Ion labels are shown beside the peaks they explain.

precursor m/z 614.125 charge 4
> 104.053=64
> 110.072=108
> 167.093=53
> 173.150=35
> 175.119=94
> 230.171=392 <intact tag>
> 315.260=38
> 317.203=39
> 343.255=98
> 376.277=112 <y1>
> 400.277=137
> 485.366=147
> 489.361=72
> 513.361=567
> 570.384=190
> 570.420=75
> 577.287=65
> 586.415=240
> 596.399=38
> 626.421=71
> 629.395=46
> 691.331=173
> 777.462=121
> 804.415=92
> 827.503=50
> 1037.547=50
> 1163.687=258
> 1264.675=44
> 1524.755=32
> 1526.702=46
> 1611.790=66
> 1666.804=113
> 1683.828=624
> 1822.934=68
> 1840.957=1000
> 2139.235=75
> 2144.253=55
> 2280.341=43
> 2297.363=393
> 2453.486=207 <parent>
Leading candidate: (+229.16)-EQLK(+229.16)ELTK(+229.16)QYEK(+229.16) (0.60); something else (0.40)
Measured neutral mass: 2452.471 Da

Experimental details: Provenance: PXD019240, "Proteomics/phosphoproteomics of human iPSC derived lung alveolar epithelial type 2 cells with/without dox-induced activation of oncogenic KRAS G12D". The sample was sourced from Homo sapiens. Experimental condition: strain: iPSC line with NKX2-1 GFP and SFTPC tdTomato reporters; material: iPSC-derived alveolar epithelial type 2 cells; genotype: doxycycline-inducible KRAS G12D in AAVS1; extract: whole proteome; tmt mix: doxycycline vs vehicle. Proteins were proteolysed with trypsin. Instrument: Q Exactive HF-X. Charge deconvolution was applied to those fragments whose charge was readable.